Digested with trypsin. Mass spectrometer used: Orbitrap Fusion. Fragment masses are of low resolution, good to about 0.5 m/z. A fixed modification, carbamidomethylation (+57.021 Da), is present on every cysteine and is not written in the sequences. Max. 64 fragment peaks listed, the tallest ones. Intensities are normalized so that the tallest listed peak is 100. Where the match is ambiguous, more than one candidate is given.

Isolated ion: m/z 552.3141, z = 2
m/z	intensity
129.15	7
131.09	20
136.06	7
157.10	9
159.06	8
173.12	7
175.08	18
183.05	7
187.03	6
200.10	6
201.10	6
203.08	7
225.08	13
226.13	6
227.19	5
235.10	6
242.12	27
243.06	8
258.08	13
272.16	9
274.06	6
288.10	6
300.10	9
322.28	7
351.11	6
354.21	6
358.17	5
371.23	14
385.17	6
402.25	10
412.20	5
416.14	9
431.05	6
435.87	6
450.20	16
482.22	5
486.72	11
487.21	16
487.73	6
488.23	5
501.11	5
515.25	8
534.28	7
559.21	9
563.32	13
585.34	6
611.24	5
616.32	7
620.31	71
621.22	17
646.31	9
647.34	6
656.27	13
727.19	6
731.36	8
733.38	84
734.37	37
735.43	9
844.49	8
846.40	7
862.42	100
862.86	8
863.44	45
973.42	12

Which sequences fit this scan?
  LQELGLQFR: 99%

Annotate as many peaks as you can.
175.08 y1, 322.28 y2, 450.20 y3, 563.32 y4, 620.31 y5, 733.38 y6, 862.42 y7, 242.12 b2, 371.23 b3, 157.10 y1-H2O, 844.49 y7-H2O, 973.42 y8-NH3, 486.72 y8-H2O 2+, 225.08 b2-NH3, 354.21 b3-NH3, 621.22 y5 13C, 734.37 y6 13C

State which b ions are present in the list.
b2 and b3.

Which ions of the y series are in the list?
y1, y2, y3, y4, y5, y6 and y7.

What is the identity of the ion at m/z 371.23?
The peak at m/z 371.23 is the ion b3, which here means the first 3 residues (LQE), charge 1+.

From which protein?
OmpA-like domain-containing protein (Tery_2738, Q111A2), residues 234 to 242.